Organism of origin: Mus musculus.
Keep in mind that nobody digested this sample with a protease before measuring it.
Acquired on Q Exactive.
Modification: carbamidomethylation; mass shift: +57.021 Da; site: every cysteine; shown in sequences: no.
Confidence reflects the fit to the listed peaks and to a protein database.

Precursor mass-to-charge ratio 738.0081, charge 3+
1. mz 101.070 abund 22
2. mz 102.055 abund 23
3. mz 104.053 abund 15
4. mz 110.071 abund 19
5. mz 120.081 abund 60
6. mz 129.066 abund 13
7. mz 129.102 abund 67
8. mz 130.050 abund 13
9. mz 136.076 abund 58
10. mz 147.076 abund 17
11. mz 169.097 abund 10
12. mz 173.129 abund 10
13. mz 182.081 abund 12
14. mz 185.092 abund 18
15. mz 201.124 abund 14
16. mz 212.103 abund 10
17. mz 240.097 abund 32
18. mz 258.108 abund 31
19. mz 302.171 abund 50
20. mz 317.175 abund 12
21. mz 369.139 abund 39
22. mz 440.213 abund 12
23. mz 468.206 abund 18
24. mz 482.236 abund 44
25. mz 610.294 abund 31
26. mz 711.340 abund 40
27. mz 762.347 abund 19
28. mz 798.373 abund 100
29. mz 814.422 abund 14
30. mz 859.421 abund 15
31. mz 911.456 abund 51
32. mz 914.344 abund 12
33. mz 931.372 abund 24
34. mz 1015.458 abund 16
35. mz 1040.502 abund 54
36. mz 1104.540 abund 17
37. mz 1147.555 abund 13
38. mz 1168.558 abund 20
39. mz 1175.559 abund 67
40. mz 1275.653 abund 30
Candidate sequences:
  EQEVSDNELQELSTQGSRY - confident, 99%
Mass error: +4.4 ppm
Bond coverage: 10 of 18
Source protein: Clusterin (Clu, Q06890)
Matched peaks: imm Q (101.070); a1 (102.055); imm Y (136.076); internal LS-CO (173.129); y1 (182.081); internal LS (201.124); b2-H2O (240.097); b2 (258.108); internal LST (302.171); b3-H2O (369.139); b4-H2O (468.206); y4 (482.236); y5 (610.294); y6 (711.340); y7 (798.373); y8 (911.456); b8-NH3 (914.344); b8 (931.372); y9 (1040.502); y10 (1168.558)